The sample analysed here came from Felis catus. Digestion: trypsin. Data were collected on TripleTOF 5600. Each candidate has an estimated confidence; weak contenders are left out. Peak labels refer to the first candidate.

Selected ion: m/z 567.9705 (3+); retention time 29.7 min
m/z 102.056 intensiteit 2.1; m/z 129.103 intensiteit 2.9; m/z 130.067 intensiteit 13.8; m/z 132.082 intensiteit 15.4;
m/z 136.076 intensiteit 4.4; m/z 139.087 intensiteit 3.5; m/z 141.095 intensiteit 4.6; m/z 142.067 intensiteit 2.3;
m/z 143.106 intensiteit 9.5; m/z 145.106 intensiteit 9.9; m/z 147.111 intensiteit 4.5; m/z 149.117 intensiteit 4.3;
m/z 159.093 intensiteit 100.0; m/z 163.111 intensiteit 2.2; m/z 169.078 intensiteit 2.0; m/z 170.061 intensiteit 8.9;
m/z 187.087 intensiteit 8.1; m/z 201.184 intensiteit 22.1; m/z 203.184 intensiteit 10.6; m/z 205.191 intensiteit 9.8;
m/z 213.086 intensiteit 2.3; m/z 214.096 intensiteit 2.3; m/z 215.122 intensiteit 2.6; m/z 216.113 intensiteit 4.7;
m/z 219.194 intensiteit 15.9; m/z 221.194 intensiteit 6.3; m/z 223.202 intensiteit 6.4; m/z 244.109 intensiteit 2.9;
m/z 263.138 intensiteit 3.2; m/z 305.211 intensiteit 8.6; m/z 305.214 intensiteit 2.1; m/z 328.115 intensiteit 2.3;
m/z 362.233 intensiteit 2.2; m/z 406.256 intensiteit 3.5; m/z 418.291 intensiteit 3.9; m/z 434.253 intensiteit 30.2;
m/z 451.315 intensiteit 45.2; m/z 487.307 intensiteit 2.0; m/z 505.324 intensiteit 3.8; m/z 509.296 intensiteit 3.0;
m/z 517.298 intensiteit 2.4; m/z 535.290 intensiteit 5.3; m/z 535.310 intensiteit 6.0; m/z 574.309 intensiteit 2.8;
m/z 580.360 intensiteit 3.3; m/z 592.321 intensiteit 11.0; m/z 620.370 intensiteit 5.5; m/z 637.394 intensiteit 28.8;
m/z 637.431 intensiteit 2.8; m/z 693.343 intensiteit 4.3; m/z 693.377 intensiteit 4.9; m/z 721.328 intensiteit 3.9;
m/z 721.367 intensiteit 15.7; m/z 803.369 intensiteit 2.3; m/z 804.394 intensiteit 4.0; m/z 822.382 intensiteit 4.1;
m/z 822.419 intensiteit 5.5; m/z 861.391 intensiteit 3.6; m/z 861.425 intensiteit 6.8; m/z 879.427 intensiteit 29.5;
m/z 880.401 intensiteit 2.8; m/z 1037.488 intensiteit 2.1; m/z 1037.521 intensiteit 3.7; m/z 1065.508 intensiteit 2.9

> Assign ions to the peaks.
451.32 y(1) +K[iTRAQ8plex]
637.39 y(2) +W
434.25 b(1) +[iTRAQ8plex]-E
592.32 b(3) +TG
721.37 b(4) +E
822.42 b(5) +T
879.43 b(6) +G
1065.51 b(7) +W
620.37 y(2)-NH3
574.31 b(3)-H2O
804.39 b(5)-H2O
861.43 b(6)-H2O
406.26 a(1)
1037.52 a(7)
216.11 int(GW-CO)
244.11 int(GW)
159.09 Imm-W
305.21 whole tag

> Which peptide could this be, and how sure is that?
* [iTRAQ8plex]-ETGETGWWK[iTRAQ8plex], probability 0.99

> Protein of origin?
CD2 associated protein (CD2AP, A0ABI7XTI8), residues 373 to 381.

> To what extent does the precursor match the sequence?
Calc. m/z 567.9734, error -5.1 ppm.

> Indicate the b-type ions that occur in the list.
b1, b3, b4, b5, b6 and b7.